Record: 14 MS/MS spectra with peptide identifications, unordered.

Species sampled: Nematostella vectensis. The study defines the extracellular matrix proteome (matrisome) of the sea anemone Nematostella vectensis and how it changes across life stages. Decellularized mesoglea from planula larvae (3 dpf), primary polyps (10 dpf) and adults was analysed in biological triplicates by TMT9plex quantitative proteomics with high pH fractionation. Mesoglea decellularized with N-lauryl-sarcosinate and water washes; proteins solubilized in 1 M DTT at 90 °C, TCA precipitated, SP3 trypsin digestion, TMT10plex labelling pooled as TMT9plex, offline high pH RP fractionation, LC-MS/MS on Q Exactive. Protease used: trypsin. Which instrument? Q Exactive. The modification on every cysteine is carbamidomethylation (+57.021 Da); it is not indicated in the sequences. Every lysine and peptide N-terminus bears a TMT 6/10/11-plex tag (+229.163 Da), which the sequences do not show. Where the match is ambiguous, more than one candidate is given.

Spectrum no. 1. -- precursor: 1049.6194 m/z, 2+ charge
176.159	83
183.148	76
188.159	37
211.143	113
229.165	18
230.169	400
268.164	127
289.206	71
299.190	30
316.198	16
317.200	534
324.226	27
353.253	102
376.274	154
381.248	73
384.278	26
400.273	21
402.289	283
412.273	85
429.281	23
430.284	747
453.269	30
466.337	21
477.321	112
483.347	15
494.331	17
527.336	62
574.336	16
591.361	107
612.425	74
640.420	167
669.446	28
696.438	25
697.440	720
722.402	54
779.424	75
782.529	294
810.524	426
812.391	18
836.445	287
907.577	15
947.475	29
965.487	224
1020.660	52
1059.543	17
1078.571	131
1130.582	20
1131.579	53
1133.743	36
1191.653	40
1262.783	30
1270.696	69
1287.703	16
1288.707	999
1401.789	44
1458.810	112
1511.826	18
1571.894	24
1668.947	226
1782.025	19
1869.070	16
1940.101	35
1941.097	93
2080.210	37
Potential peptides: {"SLPLGIPLIEGGMNTK": 0.99}
Protein's organism: Nematostella vectensis
Peak identities: int LP-CO 183.148, int LP 211.143, tag ion 230.169, int PLG 268.164, a1 289.206, b1 317.200, int LPL 324.226, y1 376.274, int LPLG 381.248, a2 402.289, b2-H2O 412.273, b2 430.284, int PLIE 453.269, y2 477.321, b3 527.336, y3-NH3 574.336, y3 591.361, a4 612.425, b4 640.420, a5 669.446, b5 697.440, y4 722.402, y5 779.424, a6 782.529, b6 810.524, y6 836.445, b7 907.577, y7-H2O 947.475, y7 965.487, b8 1020.660, y8 1078.571, b9 1133.743, y9 1191.653, b10 1262.783, y10-H2O 1270.696, y10 1288.707, y11 1401.789, y12 1458.810, y13 1571.894, y14 1668.947, y15 1782.025

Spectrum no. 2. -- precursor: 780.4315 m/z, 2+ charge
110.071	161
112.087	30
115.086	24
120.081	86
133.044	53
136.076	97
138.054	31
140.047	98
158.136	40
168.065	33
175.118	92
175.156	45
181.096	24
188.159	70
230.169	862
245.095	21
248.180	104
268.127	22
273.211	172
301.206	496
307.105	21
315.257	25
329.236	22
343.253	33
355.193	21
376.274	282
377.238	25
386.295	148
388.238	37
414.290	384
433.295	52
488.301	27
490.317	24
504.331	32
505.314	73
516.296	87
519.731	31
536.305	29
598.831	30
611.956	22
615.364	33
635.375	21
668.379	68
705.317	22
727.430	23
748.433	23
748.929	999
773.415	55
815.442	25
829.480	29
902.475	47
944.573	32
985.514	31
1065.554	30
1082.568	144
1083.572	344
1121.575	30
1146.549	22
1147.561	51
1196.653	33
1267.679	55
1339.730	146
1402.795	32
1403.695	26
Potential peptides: {"ALPM(ox)SFYEK": 0.99}
Protein's organism: Nematostella vectensis
Peak identities: immonium F 120.081, immonium Y 136.076, tag ion 230.169, a1 273.211, b1 301.206, y1 376.274, a2 386.295, b2 414.290, y2 505.314, y3 668.379, y4 815.442, y5 902.475, y6-CH4SO 985.514, y7-CH4SO 1082.568, y7 1146.549

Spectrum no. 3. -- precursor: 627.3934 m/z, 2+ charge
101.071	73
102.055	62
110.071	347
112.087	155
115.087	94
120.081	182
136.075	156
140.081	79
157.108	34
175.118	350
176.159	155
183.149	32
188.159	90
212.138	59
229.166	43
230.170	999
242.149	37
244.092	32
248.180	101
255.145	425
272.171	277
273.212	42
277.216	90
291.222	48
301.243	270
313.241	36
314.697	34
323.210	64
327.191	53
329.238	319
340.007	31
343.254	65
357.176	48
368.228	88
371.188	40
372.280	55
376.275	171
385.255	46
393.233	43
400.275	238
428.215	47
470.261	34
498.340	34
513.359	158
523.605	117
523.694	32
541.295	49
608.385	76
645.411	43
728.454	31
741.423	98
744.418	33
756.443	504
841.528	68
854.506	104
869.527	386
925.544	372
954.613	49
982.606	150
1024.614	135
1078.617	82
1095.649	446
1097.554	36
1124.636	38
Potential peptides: {"VALDQLLPR": 0.99}
Protein's organism: Nematostella vectensis
Peak identities: immonium Q 101.071, immonium R-NH3 112.087, y1-H2O 157.108, y1 175.118, tag ion 230.170, int QL 242.149, int DQ 244.092, y2-NH3 255.145, y2 272.171, a1 301.243, b1 329.238, int LDQ 357.176, y3-NH3 368.228, a2 372.280, y3 385.255, b2 400.275, int ALDQ 428.215, int LDQL 470.261, y4 498.340, b3 513.359, y6 741.423, b5 756.443, a6 841.528, y7 854.506, b6 869.527, y8 925.544, a7 954.613, b7 982.606

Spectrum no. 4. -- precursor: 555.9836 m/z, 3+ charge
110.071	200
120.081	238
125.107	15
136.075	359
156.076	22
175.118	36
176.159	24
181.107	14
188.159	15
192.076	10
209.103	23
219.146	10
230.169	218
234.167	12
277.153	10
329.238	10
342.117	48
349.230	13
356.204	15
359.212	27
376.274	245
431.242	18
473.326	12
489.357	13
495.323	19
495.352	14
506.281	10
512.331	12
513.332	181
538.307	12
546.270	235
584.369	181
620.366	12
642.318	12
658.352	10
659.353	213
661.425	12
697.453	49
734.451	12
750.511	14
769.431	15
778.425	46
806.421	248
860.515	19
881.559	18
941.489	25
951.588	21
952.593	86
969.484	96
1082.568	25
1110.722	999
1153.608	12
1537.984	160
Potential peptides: {"SNDLFYLAHK": 0.99}
Protein's organism: Nematostella vectensis
Peak identities: immonium H 110.071, immonium F 120.081, immonium Y 136.075, int AH-CO 181.107, int AH 209.103, tag ion 230.169, int YL 277.153, y4++ 349.230, y1 376.274, b2 431.242, y2-H2O 495.323, y2 513.332, b3 546.270, y3 584.369, b4 659.353, y4 697.453, a5 778.425, b5 806.421, y5 860.515, a6 941.489, b6 969.484, b7 1082.568, b8 1153.608

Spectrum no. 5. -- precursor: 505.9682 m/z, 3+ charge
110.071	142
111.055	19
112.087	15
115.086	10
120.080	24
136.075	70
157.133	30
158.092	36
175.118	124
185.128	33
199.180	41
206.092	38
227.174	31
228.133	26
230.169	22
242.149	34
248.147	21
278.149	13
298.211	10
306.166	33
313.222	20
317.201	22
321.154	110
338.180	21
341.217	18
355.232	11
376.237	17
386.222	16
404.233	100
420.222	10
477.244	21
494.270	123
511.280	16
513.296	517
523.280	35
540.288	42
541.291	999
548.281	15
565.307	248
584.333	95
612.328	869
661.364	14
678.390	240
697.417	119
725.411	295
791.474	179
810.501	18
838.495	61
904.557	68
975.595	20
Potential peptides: {"SSHALLLAGVYR": 0.99}
Protein's organism: Nematostella vectensis
Peak identities: immonium H 110.071, immonium R-NH3 112.087, immonium Y 136.075, int AL-CO 157.133, y1-NH3 158.092, y1 175.118, int AL 185.128, int LL-CO 199.180, int LL 227.174, int AGV 228.133, tag ion 230.169, int LAG 242.149, int ALL 298.211, b1 317.201, y2-NH3 321.154, y2 338.180, int LAGV 341.217, int LLAG 355.232, a2 376.237, b2-H2O 386.222, b2 404.233, y3-NH3 420.222, y4-NH3 477.244, y4 494.270, a3 513.296, b3-H2O 523.280, b3 541.291, y5-NH3 548.281, y5 565.307, a4 584.333, b4 612.328, y6-NH3 661.364, y6 678.390, a5 697.417, b5 725.411, y7 791.474, a6 810.501, b6 838.495, y8 904.557, y9 975.595

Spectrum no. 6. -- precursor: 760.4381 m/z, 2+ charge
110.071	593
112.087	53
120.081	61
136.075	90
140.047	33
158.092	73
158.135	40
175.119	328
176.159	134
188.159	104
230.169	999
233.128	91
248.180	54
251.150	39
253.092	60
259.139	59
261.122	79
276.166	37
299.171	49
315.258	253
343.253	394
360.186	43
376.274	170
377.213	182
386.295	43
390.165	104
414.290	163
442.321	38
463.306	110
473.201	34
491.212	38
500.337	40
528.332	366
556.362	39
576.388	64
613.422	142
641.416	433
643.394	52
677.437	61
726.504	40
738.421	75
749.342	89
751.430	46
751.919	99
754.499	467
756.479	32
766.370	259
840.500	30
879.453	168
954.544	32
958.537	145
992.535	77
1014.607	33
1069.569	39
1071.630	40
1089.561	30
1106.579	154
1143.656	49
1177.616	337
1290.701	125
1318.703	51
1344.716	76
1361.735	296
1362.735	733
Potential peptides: {"LANILPYETTR": 0.99}
Protein's organism: Nematostella vectensis
Peak identities: immonium R-NH3 112.087, immonium Y 136.075, y1-NH3 158.092, y1 175.119, tag ion 230.169, int PY-CO 233.128, y2-NH3 259.139, int PY 261.122, y2 276.166, int ANI 299.171, a1 315.258, b1 343.253, y3-NH3 360.186, y3 377.213, a2 386.295, int PYE 390.165, b2 414.290, int PYET 491.212, a3 500.337, b3 528.332, a4 613.422, b4 641.416, a5 726.504, y6-NH3 749.342, precursor-H2O++ 751.430, precursor-NH3++ 751.919, b5 754.499, y6 766.370, y7 879.453, y8 992.535, b7 1014.607, y9-NH3 1089.561, y9 1106.579, b8 1143.656, y10 1177.616

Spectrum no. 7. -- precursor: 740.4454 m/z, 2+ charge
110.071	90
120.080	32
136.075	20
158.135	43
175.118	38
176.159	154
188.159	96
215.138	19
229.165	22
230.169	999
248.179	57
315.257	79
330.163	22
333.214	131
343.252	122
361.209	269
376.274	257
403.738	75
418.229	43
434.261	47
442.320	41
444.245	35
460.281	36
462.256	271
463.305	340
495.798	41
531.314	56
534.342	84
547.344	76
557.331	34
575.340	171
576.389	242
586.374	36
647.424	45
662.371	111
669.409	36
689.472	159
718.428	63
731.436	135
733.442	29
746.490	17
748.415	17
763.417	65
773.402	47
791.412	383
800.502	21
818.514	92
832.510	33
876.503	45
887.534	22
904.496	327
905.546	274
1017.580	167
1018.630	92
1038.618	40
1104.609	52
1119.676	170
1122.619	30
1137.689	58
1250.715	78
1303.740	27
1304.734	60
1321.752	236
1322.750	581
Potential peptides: {"MTISEIISK": 0.99}
Protein's organism: Nematostella vectensis
Peak identities: int TI 215.138, tag ion 230.169, int ISE 330.163, a1 333.214, b1 361.209, y1 376.274, a2 434.261, b2-H2O 444.245, b2 462.256, y2 463.305, a3 547.344, b3-H2O 557.331, b3 575.340, y3 576.389, b4 662.371, y4 689.472, precursor-H2O++ 731.436, a5 763.417, b5-H2O 773.402, b5 791.412, y5-H2O 800.502, y5 818.514, a6 876.503, y6-H2O 887.534, b6 904.496, y6 905.546, b7 1017.580, y7 1018.630, b8 1104.609, y8 1119.676

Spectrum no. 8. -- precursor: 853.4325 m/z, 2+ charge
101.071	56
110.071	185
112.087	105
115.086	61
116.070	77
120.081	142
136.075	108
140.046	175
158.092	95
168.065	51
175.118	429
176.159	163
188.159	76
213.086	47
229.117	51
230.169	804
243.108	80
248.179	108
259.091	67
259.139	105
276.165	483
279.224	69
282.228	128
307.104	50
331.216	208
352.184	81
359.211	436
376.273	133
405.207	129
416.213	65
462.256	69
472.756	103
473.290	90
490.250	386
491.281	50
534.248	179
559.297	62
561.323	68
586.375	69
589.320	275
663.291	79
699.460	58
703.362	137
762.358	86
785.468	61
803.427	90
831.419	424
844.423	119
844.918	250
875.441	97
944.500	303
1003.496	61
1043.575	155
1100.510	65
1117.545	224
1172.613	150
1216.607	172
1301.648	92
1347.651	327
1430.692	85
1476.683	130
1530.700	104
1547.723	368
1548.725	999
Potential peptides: {"EMVNQLVEEETR": 0.99}
Peak identities: immonium Q 101.071, immonium R-NH3 112.087, y1-NH3 158.092, y1 175.118, int VE 229.117, tag ion 230.169, int NQ 243.108, int EE 259.091, y2-NH3 259.139, y2 276.165, a1 331.216, b1 359.211, y3 405.207, a2 462.256, b2 490.250, y4 534.248, a3 561.323, b3 589.320, y5 663.291, b4 703.362, y6 762.358, a5 803.427, b5 831.419, precursor-H2O++ 844.423, precursor-NH3++ 844.918, y7 875.441, b6 944.500, y8 1003.496, b7 1043.575, y9-NH3 1100.510, y9 1117.545, b8 1172.613, y10 1216.607, b9 1301.648, y11 1347.651, b10 1430.692

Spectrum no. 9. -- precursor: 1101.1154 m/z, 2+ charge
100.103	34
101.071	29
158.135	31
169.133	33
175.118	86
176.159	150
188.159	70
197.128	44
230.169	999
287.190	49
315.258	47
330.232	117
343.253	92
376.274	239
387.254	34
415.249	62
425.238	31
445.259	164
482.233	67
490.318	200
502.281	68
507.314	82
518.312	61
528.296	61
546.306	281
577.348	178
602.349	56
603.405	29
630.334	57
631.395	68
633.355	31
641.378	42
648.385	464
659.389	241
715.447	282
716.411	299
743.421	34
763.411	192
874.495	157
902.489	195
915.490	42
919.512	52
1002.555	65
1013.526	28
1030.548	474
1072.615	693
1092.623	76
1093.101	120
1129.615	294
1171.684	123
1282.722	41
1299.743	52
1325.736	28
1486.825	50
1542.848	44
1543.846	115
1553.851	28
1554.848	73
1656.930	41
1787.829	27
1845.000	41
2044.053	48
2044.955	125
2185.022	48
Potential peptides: {"QSTLGWQVPVIDASNK": 0.99}
Protein's organism: Nematostella vectensis
Peak identities: immonium Q 101.071, int VP-CO 169.133, int VP 197.128, tag ion 230.169, a1 330.232, y1 376.274, int PVID 425.238, b2 445.259, y2 490.318, a3 518.312, b3-H2O 528.296, b3 546.306, y3 577.348, a4 631.395, b4-H2O 641.378, y4 648.385, b4 659.389, b5 716.411, y5 763.411, a6 874.495, b6 902.489, a7 1002.555, b7-NH3 1013.526, b7 1030.548, y8 1072.615, b8 1129.615, y9 1171.684, y10-NH3 1282.722, y10 1299.743, b10 1325.736, y12 1542.848, b12 1553.851

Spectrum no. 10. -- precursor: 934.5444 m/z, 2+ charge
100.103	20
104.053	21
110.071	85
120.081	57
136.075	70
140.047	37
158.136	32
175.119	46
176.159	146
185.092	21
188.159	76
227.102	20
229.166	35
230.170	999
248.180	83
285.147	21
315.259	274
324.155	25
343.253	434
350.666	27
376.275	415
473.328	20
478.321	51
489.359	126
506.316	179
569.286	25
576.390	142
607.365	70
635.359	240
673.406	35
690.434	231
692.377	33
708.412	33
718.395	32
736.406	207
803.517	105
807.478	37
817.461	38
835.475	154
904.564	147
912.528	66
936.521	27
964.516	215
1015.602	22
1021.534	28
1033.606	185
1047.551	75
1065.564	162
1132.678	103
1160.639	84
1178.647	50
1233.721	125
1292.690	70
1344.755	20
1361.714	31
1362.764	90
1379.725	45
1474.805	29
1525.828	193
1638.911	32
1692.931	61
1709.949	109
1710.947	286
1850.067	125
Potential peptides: {"IYETVETINSLK": 0.99}
Protein's organism: Nematostella vectensis
Peak identities: immonium Y 136.075, tag ion 230.170, a1 315.259, b1 343.253, y1 376.275, a2 478.321, y2 489.359, b2 506.316, y3 576.390, a3 607.365, b3 635.359, y4-NH3 673.406, y4 690.434, a4 708.412, b4-H2O 718.395, b4 736.406, y5 803.517, a5 807.478, b5-H2O 817.461, b5 835.475, y6 904.564, a6 936.521, b6 964.516, y7-H2O 1015.602, y7 1033.606, b7-H2O 1047.551, b7 1065.564, y8 1132.678, b8-H2O 1160.639, b8 1178.647, y9 1233.721, b9 1292.690, y10-H2O 1344.755, b10-H2O 1361.714, y10 1362.764, b10 1379.725, b11-H2O 1474.805, y11 1525.828

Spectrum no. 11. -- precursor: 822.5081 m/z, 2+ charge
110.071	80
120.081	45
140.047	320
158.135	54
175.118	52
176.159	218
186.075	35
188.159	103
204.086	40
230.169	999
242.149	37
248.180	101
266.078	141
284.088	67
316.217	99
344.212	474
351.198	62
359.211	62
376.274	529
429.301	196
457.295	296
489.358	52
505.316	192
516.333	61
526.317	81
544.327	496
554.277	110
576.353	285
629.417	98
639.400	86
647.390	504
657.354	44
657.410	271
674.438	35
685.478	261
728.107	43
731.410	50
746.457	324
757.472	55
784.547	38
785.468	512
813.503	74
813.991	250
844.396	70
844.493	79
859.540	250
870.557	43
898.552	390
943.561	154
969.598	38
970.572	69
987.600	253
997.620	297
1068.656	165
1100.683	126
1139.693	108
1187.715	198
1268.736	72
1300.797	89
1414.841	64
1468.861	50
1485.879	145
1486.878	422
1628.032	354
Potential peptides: {"NLSIQLVAAEK": 0.99}
Peak identities: tag ion 230.169, int IQ 242.149, a1 316.217, b1 344.212, y1 376.274, a2 429.301, b2 457.295, y2 505.316, a3 516.333, b3-H2O 526.317, b3 544.327, y3 576.353, a4 629.417, b4-H2O 639.400, y4 647.390, b4 657.410, y5 746.457, a5 757.472, b5 785.468, precursor-H2O++ 813.503, precursor-NH3++ 813.991, y6 859.540, a6 870.557, b6 898.552, y7-H2O 969.598, y7-NH3 970.572, y7 987.600, b7 997.620, b8 1068.656, y8 1100.683, b9 1139.693, y9 1187.715, b10 1268.736, y10 1300.797

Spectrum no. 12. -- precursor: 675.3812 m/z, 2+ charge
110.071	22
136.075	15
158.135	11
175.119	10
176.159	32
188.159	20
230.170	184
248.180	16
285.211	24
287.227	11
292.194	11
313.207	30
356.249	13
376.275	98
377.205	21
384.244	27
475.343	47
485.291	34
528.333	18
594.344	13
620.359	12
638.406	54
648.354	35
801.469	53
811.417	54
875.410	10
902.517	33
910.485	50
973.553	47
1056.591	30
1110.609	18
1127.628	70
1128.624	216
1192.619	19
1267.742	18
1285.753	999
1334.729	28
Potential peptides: {"M(ox)ATYYVK": 0.99}
Protein's organism: Nematostella vectensis
Peak identities: immonium Y 136.075, tag ion 230.170, y1 376.275, b1 377.205, b2-CH4SO 384.244, y2 475.343, b3-CH4SO 485.291, y3 638.406, b4-CH4SO 648.354, y4 801.469, b5-CH4SO 811.417, b5 875.410, y5 902.517, b6-CH4SO 910.485, y6 973.553

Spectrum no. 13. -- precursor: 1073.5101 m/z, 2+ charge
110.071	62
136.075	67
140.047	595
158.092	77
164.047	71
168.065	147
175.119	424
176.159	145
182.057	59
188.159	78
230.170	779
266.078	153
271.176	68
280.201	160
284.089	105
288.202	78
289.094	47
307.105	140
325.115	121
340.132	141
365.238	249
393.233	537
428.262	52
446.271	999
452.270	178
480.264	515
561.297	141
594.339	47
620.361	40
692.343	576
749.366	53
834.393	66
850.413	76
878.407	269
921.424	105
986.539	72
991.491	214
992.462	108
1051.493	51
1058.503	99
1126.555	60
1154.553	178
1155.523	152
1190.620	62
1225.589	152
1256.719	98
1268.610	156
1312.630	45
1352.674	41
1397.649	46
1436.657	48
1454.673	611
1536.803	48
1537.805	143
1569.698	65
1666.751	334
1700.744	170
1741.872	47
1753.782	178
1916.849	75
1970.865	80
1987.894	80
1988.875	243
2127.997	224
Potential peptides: {"YSPDGELYASGSEDGTLR": 0.99}
Protein's organism: Nematostella vectensis
Peak identities: immonium Y 136.075, y1-NH3 158.092, y1 175.119, tag ion 230.170, y2-NH3 271.176, y2 288.202, a1 365.238, b1 393.233, y4-H2O 428.262, y4 446.271, a2 452.270, b2 480.264, y5 561.297, b4 692.343, b5 749.366, y8 834.393, a6 850.413, b6 878.407, y9 921.424, b7 991.491, y10 992.462, a8 1126.555, b8 1154.553, y11 1155.523, b9 1225.589, y12 1268.610, b10 1312.630, y13 1397.649, y14-H2O 1436.657, y14 1454.673, y15 1569.698, y16 1666.751, b14 1700.744, y17 1753.782

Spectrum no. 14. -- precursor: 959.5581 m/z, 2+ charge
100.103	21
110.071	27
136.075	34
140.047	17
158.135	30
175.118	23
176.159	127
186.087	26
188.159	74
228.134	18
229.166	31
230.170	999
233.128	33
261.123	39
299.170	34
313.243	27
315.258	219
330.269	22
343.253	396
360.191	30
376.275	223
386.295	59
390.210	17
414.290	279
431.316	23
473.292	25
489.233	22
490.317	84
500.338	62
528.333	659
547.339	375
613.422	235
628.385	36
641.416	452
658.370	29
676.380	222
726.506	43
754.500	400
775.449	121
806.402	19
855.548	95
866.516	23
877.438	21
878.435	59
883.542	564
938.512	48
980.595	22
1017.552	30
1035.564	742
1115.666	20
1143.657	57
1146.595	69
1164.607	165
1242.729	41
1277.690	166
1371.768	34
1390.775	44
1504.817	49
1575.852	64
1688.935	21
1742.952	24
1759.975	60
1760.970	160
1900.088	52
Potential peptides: {"LANILEPYVEGNK": 0.99}
Protein's organism: Nematostella vectensis
Peak identities: immonium Y 136.075, int AN 186.087, int NI 228.134, tag ion 230.170, int PY-CO 233.128, int PY 261.123, int ANI 299.170, a1 315.258, b1 343.253, int PYV 360.191, y1 376.275, a2 386.295, b2 414.290, y2-NH3 473.292, int EPYV 489.233, y2 490.317, a3 500.338, b3 528.333, y3 547.339, a4 613.422, b4 641.416, y4-H2O 658.370, y4 676.380, a5 726.506, b5 754.500, y5 775.449, a6 855.548, b6-NH3 866.516, b6 883.542, y6 938.512, b7 980.595, y7-H2O 1017.552, y7 1035.564, a8 1115.666, b8 1143.657, y8-H2O 1146.595, y8 1164.607, b9 1242.729, y9 1277.690, b10 1371.768, y10 1390.775, y11 1504.817, y12 1575.852